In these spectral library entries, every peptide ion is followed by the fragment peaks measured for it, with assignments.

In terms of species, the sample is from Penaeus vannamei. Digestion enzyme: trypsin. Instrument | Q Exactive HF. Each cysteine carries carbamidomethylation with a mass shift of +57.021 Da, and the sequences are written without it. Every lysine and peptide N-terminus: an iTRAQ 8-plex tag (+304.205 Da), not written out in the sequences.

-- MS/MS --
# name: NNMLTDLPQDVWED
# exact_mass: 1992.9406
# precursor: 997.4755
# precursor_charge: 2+
#mz,abundance,assignment
341.145,100,PQD internal
993.490,76,b6
1106.574,56,b7
159.091,43,immonium W
664.331,24,b3
226.118,22,
316.129,21,
253.077,21,
440.213,21,PQDV internal
777.423,20,b4
245.075,16,y2-H2O
412.219,16,
201.182,15,
533.293,14,b2
432.139,13,
141.093,13,
175.119,13,
170.059,12,
419.248,12,b1
305.204,12,
203.183,11,
521.283,10,
130.065,10,
449.166,10,y3
299.102,10,
147.109,9,
145.100,9,
1446.703,9,b10
404.274,8,
636.337,8,a3
778.410,8,
288.132,8,
221.193,8,
878.462,8,b5
110.071,7,
584.316,7,
1053.515,7,
520.279,7,
244.091,7,
219.192,7,
324.118,6,
1078.569,6,
216.100,6,
976.460,6,b6-NH3
143.100,6,
888.373,6,y7
860.454,5,b5-H2O
1691.758,5,
418.290,5,
156.077,5,
1088.573,5,b7-H2O
1090.540,4,
159.105,4,
163.111,4,
1475.653,4,
755.329,4,PQDVWE internal
1089.552,4,b7-NH3
414.125,4,
454.225,4,DLPQ internal
158.080,4,
262.149,4,
139.087,4,
1692.734,4,
205.190,4,
943.440,4,
286.153,4,
132.081,4,
534.288,3,
749.419,3,a4
895.465,3,
955.447,3,
598.293,3,
134.044,3,y1
652.308,3,
1591.703,3,
304.224,3,
505.305,3,a2
460.210,3,
926.408,3,
255.085,3,
980.543,3,
269.160,3,
451.236,3,
492.293,3,
633.353,3,
1117.034,3,
530.217,3,y4-H2O
451.310,3,
197.128,3,
975.470,3,b6-H2O
101.071,3,immonium Q
160.088,3,
660.124,3,
232.848,3,
235.116,3,
Chance of being right: 0.99